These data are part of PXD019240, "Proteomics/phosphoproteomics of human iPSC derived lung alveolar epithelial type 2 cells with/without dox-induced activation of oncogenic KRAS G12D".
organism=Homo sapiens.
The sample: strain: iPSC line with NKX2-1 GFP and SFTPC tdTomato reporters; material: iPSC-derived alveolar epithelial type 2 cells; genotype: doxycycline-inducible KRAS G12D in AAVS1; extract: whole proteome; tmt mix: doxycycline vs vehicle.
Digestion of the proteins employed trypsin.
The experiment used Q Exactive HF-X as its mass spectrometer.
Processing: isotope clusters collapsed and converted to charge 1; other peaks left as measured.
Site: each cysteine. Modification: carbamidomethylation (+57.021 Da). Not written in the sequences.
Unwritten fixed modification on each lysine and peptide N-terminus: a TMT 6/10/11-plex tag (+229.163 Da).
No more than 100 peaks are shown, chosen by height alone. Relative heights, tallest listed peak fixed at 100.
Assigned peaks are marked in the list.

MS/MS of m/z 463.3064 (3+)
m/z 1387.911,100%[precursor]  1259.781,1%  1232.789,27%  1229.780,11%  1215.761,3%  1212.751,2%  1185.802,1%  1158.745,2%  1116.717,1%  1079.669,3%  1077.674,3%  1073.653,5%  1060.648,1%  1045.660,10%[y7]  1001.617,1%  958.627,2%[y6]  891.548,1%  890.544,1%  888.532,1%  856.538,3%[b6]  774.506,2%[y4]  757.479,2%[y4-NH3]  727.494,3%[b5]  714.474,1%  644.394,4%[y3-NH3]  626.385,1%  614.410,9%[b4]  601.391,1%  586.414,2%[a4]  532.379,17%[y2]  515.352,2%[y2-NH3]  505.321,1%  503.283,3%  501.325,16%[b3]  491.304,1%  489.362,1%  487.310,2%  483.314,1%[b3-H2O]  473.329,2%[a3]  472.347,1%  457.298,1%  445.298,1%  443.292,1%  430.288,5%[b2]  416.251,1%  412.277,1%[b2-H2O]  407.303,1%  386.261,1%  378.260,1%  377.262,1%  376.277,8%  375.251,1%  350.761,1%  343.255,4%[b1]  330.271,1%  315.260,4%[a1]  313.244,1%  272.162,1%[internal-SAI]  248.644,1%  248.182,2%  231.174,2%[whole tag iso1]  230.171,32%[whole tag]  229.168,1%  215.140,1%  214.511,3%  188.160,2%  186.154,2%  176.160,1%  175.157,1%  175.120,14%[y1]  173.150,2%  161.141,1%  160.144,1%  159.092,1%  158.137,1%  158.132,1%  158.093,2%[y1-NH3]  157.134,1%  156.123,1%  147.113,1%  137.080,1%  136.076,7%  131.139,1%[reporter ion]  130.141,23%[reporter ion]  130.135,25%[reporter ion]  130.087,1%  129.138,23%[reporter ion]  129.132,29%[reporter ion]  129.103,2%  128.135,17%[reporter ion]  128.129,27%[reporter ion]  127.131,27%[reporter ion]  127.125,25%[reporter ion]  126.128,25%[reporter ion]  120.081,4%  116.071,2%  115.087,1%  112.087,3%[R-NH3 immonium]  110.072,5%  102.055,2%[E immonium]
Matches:
  ISAIIEKR 0.99
Modified residues: only the fixed ones; Calculated monoisotopic mass: 1386.8964 Da; Cleavages seen: 7 of 7; From protein: Protein Red (IK, Q13123); Residues: 535-542; Species: Homo sapiens; Neutral mass: 1386.897 Da; Order not fixed by the main ion series: none